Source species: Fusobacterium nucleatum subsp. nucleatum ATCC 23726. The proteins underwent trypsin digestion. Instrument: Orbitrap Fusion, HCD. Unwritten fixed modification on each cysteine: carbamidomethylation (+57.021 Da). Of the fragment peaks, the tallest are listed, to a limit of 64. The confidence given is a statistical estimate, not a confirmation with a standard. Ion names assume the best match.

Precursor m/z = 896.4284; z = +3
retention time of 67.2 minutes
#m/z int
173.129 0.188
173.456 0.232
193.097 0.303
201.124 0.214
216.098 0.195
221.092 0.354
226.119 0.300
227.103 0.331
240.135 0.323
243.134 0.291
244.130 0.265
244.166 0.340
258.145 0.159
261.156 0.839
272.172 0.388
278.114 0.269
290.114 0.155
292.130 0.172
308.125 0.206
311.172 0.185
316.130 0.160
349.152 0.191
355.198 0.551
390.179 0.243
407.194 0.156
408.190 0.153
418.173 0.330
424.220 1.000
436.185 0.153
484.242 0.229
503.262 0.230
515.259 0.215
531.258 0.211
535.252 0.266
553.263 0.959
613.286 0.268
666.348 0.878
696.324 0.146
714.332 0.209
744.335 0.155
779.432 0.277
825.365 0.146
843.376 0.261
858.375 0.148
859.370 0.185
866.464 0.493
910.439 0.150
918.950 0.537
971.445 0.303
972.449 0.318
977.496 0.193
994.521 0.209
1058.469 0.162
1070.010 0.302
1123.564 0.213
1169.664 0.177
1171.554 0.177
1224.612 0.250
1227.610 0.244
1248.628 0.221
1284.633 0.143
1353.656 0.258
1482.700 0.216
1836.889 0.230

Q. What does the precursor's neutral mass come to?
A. 2686.263 Da [(m/z − 1.00728) × 3].

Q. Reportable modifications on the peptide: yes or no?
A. The answer is no.

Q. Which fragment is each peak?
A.
424.220  y3
553.263  y4
666.348  y5
261.156  y2
355.198  PEK internal
918.950  y15++
866.464  y7
221.092  GY internal
227.103  PE internal
418.173  b5-H2O
240.135  EK-H2O internal
193.097  GY-CO internal
1070.010  y18++
226.119  QP internal
243.134  IE internal
779.432  y6
278.114  YN internal
613.286  PEKEE internal
535.252  y4-H2O
244.130  y2-NH3
1353.656  y11
1224.612  y10
1836.889  y15
484.242  PEKE internal
1482.700  y12
201.124  SI internal
1123.564  y9
531.258  b6-H2O
714.332  PEKEET internal
994.521  y8
308.125  YGS internal
216.098  SQ internal
977.496  y8-NH3
349.152  b4
173.129  SI-CO internal
292.130  b3
258.145  EK internal
407.194  y3-NH3
290.114  YGS-H2O internal
436.185  b5
408.190  a5
910.439  y15-NH3++

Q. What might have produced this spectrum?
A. AGYGSISSQPEKEETEQSIIEYNK
Est. probability: 99%

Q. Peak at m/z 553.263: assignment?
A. It is y4 at m/z 553.263: the last 4 residues (EYNK), charge 1+.